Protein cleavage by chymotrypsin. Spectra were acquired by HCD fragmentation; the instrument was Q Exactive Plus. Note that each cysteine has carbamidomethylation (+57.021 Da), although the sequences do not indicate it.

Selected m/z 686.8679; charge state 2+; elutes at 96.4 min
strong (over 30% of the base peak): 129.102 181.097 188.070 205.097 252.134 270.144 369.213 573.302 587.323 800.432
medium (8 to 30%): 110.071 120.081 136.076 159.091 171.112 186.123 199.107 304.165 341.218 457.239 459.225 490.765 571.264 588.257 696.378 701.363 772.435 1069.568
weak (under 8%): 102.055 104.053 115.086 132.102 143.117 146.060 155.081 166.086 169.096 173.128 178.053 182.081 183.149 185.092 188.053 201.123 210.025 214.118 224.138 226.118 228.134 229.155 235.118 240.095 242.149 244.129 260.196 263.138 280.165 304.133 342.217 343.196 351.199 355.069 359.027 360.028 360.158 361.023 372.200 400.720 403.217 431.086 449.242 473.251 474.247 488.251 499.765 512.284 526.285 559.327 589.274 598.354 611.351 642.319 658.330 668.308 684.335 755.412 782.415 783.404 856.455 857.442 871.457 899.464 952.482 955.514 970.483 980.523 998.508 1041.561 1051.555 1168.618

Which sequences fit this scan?
NVKDMLVPTAVW (confidence 0.99)

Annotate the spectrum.
immonium M 104.053
immonium W 159.091
a2 186.123
y1 205.097
b2 214.118
internal-PTA-H2O 252.134
internal-PTA 270.144
y2 304.165
internal-VKD 343.196
internal-DML 360.158
internal-VPTA 369.213
b7 2+ 400.720
b8 2+ 449.242
b4 457.239
internal-DMLV 459.225
internal-KDML 488.251
b9-H2O 2+ 490.765
b9 2+ 499.765
b10-H2O 2+ 526.285
y5 573.302
b6-NH3 684.335
b6 701.363
a7 772.435
b7-H2O 782.415
b7-NH3 783.404
b7 800.432
b9-H2O 980.523
b10-H2O 1051.555
b10 1069.568